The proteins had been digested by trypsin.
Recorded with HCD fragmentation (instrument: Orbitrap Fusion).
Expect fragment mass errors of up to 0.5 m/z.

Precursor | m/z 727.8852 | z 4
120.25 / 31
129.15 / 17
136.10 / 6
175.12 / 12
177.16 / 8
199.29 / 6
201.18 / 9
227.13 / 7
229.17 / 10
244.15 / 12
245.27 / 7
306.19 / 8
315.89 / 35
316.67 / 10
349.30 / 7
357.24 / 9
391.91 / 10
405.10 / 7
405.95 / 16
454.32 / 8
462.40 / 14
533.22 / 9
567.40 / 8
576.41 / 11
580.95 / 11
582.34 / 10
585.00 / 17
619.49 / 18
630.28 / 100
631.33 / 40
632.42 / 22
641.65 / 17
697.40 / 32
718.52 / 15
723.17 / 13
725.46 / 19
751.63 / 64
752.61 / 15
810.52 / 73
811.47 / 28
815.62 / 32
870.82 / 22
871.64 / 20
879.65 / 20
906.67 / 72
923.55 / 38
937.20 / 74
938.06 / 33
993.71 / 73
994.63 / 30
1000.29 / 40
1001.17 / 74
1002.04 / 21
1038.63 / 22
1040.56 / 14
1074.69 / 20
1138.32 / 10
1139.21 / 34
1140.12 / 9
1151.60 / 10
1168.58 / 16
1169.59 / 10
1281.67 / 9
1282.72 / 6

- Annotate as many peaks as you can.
  937.20,y(16)++
810.52,b(7)+
993.71,y(17)++
751.63,y(13)++
923.55,b(8)+
697.40,b(6)+
815.62,y(14)++
120.25,imm(F)
811.47,b(7)+ 13C
879.65,y(15)++
725.46,y(6)+
641.65,y(11)++
585.00,y(10)++
1168.58,y(10)+
405.95,b(7)++
1040.56,y(9)+
462.40,b(8)++
723.17,y(12)++
175.12,y(1)+
576.41,b(10)++
229.17,b(2)+
1151.60,b(10)+ or y(10)-NH3+
1169.59,y(10)+ 13C
201.18,a(2)+
1281.67,y(11)+
357.24,b(3)+
567.40,b(10)-H2O++
454.32,b(4)+
349.30,b(6)++
136.10,imm(Y)
1282.72,y(11)+ 13C

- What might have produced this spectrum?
  DLKPENLLIDQQGYIQVTDFGFAKR
Conf.: 99%

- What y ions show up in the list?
  y1, y6, y9, y10, y11, y12, y13, y14, y15, y16 and y17.